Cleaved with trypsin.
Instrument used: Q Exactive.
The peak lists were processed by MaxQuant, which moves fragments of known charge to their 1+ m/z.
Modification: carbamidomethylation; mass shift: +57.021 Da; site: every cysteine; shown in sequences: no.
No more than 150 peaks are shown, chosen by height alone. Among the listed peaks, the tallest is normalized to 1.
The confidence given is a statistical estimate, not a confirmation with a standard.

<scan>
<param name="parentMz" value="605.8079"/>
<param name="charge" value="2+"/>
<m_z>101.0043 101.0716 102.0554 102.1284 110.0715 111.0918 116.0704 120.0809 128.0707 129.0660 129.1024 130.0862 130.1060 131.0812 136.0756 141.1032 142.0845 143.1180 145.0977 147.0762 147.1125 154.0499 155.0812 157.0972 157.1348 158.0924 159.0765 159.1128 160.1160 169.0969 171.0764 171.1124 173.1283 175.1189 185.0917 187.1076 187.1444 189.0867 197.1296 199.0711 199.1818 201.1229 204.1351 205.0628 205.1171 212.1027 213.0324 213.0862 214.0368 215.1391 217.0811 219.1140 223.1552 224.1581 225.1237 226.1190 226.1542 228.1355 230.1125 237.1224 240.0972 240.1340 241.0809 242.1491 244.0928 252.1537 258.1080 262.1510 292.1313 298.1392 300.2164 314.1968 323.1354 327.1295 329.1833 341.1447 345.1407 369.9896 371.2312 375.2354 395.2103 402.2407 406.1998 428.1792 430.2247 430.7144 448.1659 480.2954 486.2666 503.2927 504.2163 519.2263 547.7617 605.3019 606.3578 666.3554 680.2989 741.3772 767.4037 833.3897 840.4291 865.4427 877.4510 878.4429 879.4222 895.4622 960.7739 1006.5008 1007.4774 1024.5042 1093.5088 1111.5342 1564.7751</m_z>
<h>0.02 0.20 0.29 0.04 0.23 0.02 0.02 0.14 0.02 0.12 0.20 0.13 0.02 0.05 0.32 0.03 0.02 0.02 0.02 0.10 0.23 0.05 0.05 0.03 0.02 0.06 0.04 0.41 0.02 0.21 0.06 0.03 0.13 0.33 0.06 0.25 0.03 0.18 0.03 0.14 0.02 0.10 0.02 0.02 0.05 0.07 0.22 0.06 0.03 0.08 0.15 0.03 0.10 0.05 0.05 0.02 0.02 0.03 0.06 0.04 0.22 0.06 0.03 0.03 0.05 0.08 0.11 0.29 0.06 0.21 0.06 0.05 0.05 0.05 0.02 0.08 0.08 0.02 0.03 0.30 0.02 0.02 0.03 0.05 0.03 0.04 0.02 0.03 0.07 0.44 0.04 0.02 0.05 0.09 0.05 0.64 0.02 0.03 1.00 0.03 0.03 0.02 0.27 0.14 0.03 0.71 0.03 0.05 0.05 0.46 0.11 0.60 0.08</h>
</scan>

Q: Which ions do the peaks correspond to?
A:
mz,ion
175.1189,y1
262.1510,y2
375.2354,y3
503.2927,y4
666.3554,y5
767.4037,y6
895.4622,y7
1024.5042,y8
1111.5342,y9
187.1076,b2
158.0924,y1-NH3
486.2666,y4-NH3
877.4510,y7-H2O
878.4429,y7-NH3
1006.5008,y8-H2O
1007.4774,y8-NH3
547.7617,y9-NH3++
169.0969,b2-H2O
298.1392,b3-H2O
159.1128,a2
173.1283,internal LS-CO
189.0867,internal SE-CO
199.0711,internal SE-H2O
201.1229,internal LS
212.1027,internal QT-H2O
217.0811,internal SE
230.1125,internal QT
240.0972,internal EQ-H2O
242.1491,internal QL
258.1080,internal EQ
292.1313,internal YQ
327.1295,internal SEQ-H2O
329.1833,internal QLS
345.1407,internal SEQ
101.0716,imm Q
102.0554,imm E
136.0756,imm Y
160.1160,a2 M+1

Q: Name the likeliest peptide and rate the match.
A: VSEQTYQLSR (prob. 0.99)

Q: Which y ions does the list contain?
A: y1, y2, y3, y4, y5, y6, y7, y8 and y9.

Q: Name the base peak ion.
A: m/z: 767.4037 | Ion: y6 | Description: the last 6 residues (TYQLSR), charge 1+

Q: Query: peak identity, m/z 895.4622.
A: The peak at m/z 895.4622 is assigned to y7, which represents the last 7 residues (QTYQLSR), charge 1+.